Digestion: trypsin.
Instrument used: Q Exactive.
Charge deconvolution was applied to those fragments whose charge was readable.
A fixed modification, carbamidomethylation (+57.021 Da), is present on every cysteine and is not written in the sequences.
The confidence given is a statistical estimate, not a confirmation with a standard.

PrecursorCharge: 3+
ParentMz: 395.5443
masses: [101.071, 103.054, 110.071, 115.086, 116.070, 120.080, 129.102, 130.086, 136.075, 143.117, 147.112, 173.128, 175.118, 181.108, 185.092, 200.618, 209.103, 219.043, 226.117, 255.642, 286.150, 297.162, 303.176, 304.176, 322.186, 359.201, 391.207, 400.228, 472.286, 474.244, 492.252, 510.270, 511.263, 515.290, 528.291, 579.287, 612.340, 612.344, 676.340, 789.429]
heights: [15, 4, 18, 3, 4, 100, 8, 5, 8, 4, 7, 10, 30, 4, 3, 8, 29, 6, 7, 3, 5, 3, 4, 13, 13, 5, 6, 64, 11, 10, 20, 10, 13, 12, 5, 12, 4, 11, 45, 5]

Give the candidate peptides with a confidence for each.
HAISTFQPQR (very strong, 99%)

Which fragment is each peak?
immonium Q 101.071
immonium H 110.071
immonium F 120.080
y1 175.118
a2 181.108
y3²⁺ 200.618
b2 209.103
internal-QP 226.117
b5²⁺ 255.642
y2-NH3 286.150
y2 303.176
b3-H2O 304.176
b3 322.186
b4-H2O 391.207
y3 400.228
b5-H2O 492.252
b5 510.270
y4-NH3 511.263
y4 528.291

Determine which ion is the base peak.
m/z 120.080 is labelled immonium F, which refers to the immonium ion of phenylalanine.

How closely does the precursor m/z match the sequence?
m/z calculated: 395.5439. Resulting error: +1.1 ppm.

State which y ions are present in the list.
y1, y2, y3 and y4.